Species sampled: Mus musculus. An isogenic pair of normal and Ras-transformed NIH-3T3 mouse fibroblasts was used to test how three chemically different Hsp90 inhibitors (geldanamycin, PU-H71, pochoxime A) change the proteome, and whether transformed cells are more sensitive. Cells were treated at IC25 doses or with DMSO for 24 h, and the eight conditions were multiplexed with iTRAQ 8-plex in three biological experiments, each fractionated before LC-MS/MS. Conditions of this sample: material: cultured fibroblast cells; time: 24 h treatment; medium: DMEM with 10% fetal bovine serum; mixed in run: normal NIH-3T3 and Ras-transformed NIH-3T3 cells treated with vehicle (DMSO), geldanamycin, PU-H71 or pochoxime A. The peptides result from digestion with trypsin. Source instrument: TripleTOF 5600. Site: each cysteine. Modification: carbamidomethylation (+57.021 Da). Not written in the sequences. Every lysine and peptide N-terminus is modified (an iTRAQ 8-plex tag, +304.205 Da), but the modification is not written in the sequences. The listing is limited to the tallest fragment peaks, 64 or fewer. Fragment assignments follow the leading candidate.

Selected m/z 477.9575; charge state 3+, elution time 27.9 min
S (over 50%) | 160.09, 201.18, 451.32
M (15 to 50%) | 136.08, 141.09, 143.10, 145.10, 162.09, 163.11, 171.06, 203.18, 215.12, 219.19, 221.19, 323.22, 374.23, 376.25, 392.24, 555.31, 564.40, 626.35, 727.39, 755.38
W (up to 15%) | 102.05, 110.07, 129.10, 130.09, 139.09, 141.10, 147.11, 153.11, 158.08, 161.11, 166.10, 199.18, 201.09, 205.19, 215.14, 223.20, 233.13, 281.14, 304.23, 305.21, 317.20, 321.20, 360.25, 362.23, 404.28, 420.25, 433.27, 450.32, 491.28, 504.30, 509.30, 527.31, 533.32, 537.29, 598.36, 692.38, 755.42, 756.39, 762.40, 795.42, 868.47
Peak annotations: imm. E 102.05, imm. Y 136.08, intact tag 305.21, b1 392.24, y1 451.32, a2 527.31, b2-H2O 537.29, b2 555.31, y2 564.40, b3 626.35, a4 727.39, b4 755.38, b5 868.47
Proposed peptides:
- SYAELIK - 99%
Modified residues: only the fixed ones
Theoretical neutral mass: 1430.8594 Da
Precursor error: -6.1 ppm
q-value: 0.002
Protein match: Ubiquitin carboxyl-terminal hydrolase 15 (Usp15, Q8R5H1)
Location: 341-347
Taxon: Mus musculus
Precursor neutral mass: 1430.851 Da